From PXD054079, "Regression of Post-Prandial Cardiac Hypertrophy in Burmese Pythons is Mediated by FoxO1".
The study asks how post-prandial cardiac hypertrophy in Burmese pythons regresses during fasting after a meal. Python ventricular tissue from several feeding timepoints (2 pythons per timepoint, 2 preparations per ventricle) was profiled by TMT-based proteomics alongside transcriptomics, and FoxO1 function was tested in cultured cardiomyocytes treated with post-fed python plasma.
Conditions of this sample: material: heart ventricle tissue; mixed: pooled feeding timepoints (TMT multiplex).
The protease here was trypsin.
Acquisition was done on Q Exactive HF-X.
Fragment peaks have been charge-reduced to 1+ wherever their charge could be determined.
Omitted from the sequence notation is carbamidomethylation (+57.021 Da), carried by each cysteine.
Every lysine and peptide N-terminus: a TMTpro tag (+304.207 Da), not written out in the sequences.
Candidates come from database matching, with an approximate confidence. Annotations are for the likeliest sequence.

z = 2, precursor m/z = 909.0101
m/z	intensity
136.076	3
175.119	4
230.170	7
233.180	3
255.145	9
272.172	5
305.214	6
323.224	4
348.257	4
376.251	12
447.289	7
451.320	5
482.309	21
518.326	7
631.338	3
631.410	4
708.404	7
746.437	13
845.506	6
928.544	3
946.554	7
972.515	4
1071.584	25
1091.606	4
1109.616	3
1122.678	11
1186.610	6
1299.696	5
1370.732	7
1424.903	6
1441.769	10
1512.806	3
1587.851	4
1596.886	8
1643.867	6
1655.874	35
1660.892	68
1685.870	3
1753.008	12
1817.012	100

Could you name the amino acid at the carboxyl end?
That is arginine (R).

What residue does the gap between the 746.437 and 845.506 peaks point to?
Spacing 99.069 -> valine (V), residue mass 99.068.

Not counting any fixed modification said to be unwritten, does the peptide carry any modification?
No, none to report.

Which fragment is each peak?
175.119 -> y1, 272.172 -> y2, 482.309 -> y4, 708.404 -> y6, 972.515 -> y8, 1071.584 -> y9, 1186.610 -> y10, 1299.696 -> y11, 1370.732 -> y12, 1441.769 -> y13, 376.251 -> b1, 447.289 -> b2, 518.326 -> b3, 631.410 -> b4, 746.437 -> b5, 845.506 -> b6, 946.554 -> b7, 1109.616 -> b8, 255.145 -> y2-NH3, 928.544 -> b7-H2O, 1091.606 -> b8-H2O, 348.257 -> a1, 1817.012 -> prec, 136.076 -> imm. Y, 305.214 -> cleaved tag

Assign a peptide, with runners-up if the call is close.
- AAALDVTYPEPLPR | 0.99